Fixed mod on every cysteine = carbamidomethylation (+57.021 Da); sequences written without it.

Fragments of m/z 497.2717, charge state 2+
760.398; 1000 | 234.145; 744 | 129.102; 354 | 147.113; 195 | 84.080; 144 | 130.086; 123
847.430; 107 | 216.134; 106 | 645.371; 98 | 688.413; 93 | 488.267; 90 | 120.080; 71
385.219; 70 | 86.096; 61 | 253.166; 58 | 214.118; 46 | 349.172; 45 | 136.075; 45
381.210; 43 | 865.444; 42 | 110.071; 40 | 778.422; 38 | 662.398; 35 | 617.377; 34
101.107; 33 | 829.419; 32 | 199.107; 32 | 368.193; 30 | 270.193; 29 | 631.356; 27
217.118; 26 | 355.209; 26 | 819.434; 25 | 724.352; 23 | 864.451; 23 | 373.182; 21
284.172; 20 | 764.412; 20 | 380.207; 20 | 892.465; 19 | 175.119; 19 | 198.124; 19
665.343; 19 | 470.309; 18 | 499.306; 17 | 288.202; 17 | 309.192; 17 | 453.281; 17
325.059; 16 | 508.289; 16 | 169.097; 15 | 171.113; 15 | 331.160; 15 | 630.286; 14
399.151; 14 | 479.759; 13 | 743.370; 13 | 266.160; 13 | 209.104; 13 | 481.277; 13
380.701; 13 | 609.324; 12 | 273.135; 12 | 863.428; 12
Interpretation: LRDIFDSK, near certain
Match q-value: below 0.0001
Protein match: Transcription-repair-coupling factor (mfd, A0A2A6EEI1)
Order taken from the database: L1-R2, I4-F5
Explained peaks: 84.080 = immonium K-NH3, 86.096 = immonium L/I, 101.107 = immonium K, 120.080 = immonium F, 129.102 = y1-H2O, 130.086 = y1-NH3, 147.113 = y1, 216.134 = y2-H2O, 217.118 = y2-NH3, 234.145 = y2, 253.166 = b2-NH3, 270.193 = b2, 331.160 = y3-H2O, 349.172 = y3, 368.193 = b3-NH3, 380.701 = b6++, 385.219 = b3, 481.277 = b4-NH3, 488.267 = prec-H2O++, 609.324 = y5, 617.377 = a5, 645.371 = b5, 724.352 = y6, 743.370 = b6-NH3, 760.398 = b6, 819.434 = a7, 829.419 = b7-H2O, 847.430 = b7, 863.428 = y7-NH3

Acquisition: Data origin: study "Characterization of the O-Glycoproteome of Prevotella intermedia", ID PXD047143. Organism of origin: Prevotella intermedia ATCC 25611 = DSM 20706. The sample: strain: ATCC 25611. Digested with trypsin. The instrument was Orbitrap Fusion Lumos.